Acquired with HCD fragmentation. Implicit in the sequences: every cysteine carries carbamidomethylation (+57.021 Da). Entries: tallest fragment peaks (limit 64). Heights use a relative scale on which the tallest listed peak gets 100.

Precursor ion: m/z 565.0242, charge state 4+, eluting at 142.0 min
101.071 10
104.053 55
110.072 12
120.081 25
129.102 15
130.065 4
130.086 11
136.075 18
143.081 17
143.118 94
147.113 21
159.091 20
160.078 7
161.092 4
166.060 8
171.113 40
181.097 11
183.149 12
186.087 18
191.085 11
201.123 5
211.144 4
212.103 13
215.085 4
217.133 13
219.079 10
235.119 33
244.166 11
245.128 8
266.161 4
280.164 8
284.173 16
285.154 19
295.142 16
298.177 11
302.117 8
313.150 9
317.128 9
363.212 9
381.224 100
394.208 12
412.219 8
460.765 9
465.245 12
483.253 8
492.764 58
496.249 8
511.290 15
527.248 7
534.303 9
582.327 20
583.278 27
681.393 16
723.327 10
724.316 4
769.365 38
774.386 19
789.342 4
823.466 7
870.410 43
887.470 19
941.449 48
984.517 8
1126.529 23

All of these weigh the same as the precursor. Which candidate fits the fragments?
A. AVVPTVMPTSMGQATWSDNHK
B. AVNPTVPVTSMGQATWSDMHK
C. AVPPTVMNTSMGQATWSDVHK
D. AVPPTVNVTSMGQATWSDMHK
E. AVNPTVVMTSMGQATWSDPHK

AVNPTVVMTSMGQATWSDPHK, listed as E. Matched b and y ions by option: 3 for A, 6 for B, 3 for C, 3 for D and 15 for E.

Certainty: near certain
Interpreted peaks: 101.07 = Imm-Q, 104.05 = Imm-M, 110.07 = Imm-H, 129.10 = y1-H2O, 130.09 = y1-NH3, 143.12 = a2, 147.11 = y1, 159.09 = Imm-W, 171.11 = b2, 186.09 = int. GQ, 191.09 = int. SM-CO, 201.12 = int. TV, 212.10 = int. NP, 219.08 = int. SM, 235.12 = int. PH, 266.16 = y2-H2O, 280.16 = int. PTV-H2O, 284.17 = y2, 285.15 = b3, 295.14 = int. NPT-H2O, 298.18 = int. PTV, 313.15 = int. NPT, 317.13 = int. MGQ, 363.21 = y3-H2O, 381.22 = y3, 412.22 = int. VNPT, 465.25 = b5-H2O, 483.25 = b5, 496.25 = y4, 582.33 = b6, 583.28 = y5, 681.39 = b7, 723.33 = y13^2+, 769.37 = y6, 870.41 = y7, 941.45 = y8, 1126.53 = y10